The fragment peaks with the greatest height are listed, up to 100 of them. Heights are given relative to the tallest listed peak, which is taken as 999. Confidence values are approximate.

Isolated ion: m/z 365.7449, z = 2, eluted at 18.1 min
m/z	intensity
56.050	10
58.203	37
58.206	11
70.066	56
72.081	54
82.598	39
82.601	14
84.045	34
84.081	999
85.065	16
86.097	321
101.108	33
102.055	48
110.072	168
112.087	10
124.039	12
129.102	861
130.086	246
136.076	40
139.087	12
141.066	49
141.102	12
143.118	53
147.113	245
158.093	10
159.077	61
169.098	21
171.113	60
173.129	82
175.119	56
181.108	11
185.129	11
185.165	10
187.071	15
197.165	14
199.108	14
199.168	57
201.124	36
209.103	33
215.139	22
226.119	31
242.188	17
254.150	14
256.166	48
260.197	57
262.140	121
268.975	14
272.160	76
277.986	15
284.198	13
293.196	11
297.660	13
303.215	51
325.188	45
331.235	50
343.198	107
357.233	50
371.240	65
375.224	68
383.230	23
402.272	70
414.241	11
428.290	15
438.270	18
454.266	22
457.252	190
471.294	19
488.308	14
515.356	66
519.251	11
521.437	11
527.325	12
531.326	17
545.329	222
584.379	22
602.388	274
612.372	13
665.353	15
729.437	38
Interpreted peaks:
84.08	immonium K-NH3
86.10	immonium L/I
101.11	a1
129.10	y1-H2O
130.09	y1-NH3
147.11	y1
199.11	b2-NH3
242.19	y2-H2O
254.15	int(SIA-H2O)
256.17	int(IAA)
260.20	y2
272.16	int(SIA)
331.24	y3
343.20	int(SIAA)
357.23	p-NH3^2
383.23	b4-NH3
402.27	y4
454.27	b5-NH3
471.29	b5
515.36	y5
584.38	b6
602.39	y6
Likeliest peptide: KSIAALK
Match probability: 0.99
Modified residues: none
Theoretical neutral mass: 729.4749 Da
Mass error: +0.5 ppm
Intensity explained: 62%
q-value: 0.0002
Observed mass: 729.475 Da
Residues whose order the peaks leave open: none

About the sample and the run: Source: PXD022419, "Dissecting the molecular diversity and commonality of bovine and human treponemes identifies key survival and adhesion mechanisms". Protease: trypsin. The experiment used Q Exactive as its mass spectrometer.